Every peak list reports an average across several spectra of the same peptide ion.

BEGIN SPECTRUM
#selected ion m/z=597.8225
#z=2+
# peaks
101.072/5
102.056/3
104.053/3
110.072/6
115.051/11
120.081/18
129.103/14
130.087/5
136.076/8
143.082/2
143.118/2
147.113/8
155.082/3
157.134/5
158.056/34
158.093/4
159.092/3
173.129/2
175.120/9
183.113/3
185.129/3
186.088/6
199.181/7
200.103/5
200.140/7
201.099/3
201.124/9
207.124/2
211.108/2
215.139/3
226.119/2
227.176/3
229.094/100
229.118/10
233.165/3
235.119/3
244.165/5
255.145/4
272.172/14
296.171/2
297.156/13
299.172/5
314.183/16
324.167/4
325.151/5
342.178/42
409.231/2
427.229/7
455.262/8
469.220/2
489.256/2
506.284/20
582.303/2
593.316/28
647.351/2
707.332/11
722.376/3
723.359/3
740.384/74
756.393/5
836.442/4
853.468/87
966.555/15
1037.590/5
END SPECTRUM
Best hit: [Carbamyl]-NAIIFSPHPR (confident, 99%)
PTMs: carbamylation on the N-terminus; Calculated mass: 1193.6305 Da; Explained intensity: 76%; Backbone bonds with an ion: 9 of 9; Protein: Bifunctional aldehyde-alcohol dehydrogenase AdhE (adhE, P0A9Q7); Position in protein: 132-141; Species: Escherichia coli; Order not fixed by the main ion series: none
Explained peaks:
- 175.120: y1 +R
- 272.172: y2 +P
- 409.231: y3 +H
- 506.284: y4 +P
- 593.316: y5 +S
- 740.384: y6 +F
- 853.468: y7 +I
- 966.555: y8 +I
- 1037.590: y9 +A
- 158.056: b1 +[Carbamyl]-N
- 229.094: b2 +A
- 342.178: b3 +I
- 455.262: b4 +I
- 158.093: y1-NH3
- 255.145: y2-NH3
- 489.256: y4-NH3
- 722.376: y6-H2O
- 723.359: y6-NH3
- 836.442: y7-NH3
- 324.167: b3-H2O
- 325.151: b3-NH3
- 201.099: a2
- 314.183: a3
- 157.134: AI-CO internal
- 185.129: AI internal
- 199.181: II-CO internal
- 207.124: PH-CO internal
- 227.176: II internal
- 235.119: PH internal
- 469.220: FSPH internal
- 110.072: immonium H
- 120.081: immonium F

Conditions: Source species: Escherichia coli. MS/MS fragmentation: HCD.